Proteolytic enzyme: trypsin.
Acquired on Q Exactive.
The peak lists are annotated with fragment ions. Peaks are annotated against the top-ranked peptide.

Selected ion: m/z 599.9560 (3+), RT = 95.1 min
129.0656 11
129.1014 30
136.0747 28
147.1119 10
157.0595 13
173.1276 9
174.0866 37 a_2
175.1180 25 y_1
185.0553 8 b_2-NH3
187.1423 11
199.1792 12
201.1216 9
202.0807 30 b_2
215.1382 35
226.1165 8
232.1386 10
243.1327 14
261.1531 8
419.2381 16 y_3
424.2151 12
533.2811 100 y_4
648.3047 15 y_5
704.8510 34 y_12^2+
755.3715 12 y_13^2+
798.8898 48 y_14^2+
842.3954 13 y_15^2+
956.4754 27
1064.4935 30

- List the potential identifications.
  NSSTSSRPFSVN(+0.98)NPFR (prob. 95%)

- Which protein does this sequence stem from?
  Protein PAL1 (PAL1, Q05518), residues 5 to 20.

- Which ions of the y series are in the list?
  y1, y3, y4, y5, y12, y13, y14 and y15.

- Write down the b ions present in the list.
  b2.